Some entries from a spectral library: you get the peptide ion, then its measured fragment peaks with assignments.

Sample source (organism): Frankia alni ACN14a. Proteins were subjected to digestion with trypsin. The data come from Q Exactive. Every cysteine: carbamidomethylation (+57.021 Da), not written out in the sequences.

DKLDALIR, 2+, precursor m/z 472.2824
70.066 135
72.082 158
84.081 196 immonium K-NH3
86.097 265 immonium L/I
88.040 29 a1
110.072 43
112.087 24 immonium R-NH3
115.087 24
120.081 137
129.102 999
136.076 23
139.087 22
157.098 25
157.134 23
158.092 38 y1-NH3
170.061 30
171.113 31
171.150 48
175.119 314 y1
177.102 74
183.150 68
184.108 100
197.166 29
198.124 52
199.109 35
199.146 20
201.125 21
209.092 234
226.119 517 b2-H2O
227.104 65 b2-NH3
241.157 21
244.129 271 b2
270.181 85
271.177 66 y2-NH3
274.191 25
288.202 73 y2
300.156 69 internal LDA
321.197 23
322.181 28
329.219 36 a3
336.692 28
337.190 79
339.203 142 b3-H2O
340.195 27
357.213 142 b3
401.287 72 y3
406.256 52 y7-NH3++
413.246 28
414.769 153 y7++
419.762 74
420.269 27
442.278 32
454.775 24
463.278 77 parent-H2O++
463.773 72 parent-NH3++
576.331 24
587.205 23
587.352 702 y5
672.387 29
673.367 70
700.243 23
700.436 754 y6
732.404 30
745.449 22
Confidence: 85%
Runners-up: DKLLDALR (prob. 10%)

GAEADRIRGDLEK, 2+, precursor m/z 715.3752
101.071 19 a2
102.055 13 immonium E
129.066 12 b2
129.102 49 y1-H2O
130.086 12 y1-NH3
147.113 45 y1
175.119 55
258.110 18 b3
258.144 14 y2-H2O
276.155 15 y2
299.673 18
389.240 41 y3
429.742 59
435.234 14 b8++
472.748 20
485.267 20
493.791 203 y8++
521.258 398 b10++
522.775 12
523.916 13
533.310 13
537.813 15
543.812 41
544.058 52
544.307 46
548.066 69
548.314 14
561.284 32 y5
577.804 40 b11++
578.309 44 y10-NH3++
586.821 93 y10++
628.323 35
633.326 12
633.804 14 b12-NH3++
642.320 225 b12++
651.326 999
656.815 13
676.346 20
678.858 13
685.352 39
694.363 33
697.356 35
698.350 53
705.893 12
706.369 332 parent-H2O++
706.865 415 parent-NH3++
744.432 15
909.471 11
938.538 34
1024.477 37 b10-NH3
1025.494 12
1266.614 14 b12-NH3
1267.584 13
Confidence: 99%

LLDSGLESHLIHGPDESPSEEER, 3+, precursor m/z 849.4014
175.119 291 y1
181.097 139
199.180 999 a2
213.087 146 internal PD
227.175 328 b2
292.129 144
304.161 241 y2
342.206 135 b3
344.128 48
360.194 77
373.173 75 internal LDSG
432.233 164
498.202 93
511.214 155
684.785 260 y12++
685.805 89
706.994 74
735.673 122 y20+++
746.332 264 y6
768.349 76
774.020 194 y21+++
798.373 82
811.712 67 y22+++
812.046 145 y22+++ M+1
832.383 87
833.361 253 y7
834.375 94
839.393 132
866.399 171 y15++
890.520 521
909.917 238 y16++
934.461 99 b9-H2O
952.476 198 b9
961.554 146
962.385 266
962.529 57
962.593 54
965.434 93 y17-H2O++
974.441 260 y17++
976.471 101
1030.975 117 y18++
1031.476 168 y18++ M+1
1032.507 79
1059.491 213 y19++
1059.994 353 y19++ M+1
1062.593 85
1063.592 121
1065.555 92 b10
1089.545 156
1090.531 82
1094.503 87 y20-NH3++
1103.008 384 y20++
1151.513 80 y21-H2O++
1152.011 175 y21-NH3++
1160.527 782 y21++
1174.489 245 y10
1178.627 118 b11
1217.572 115
1231.507 579 y11
1368.565 418 y12
1405.731 188
1406.721 278
1481.639 176 y13
1482.663 120
Confidence: 99%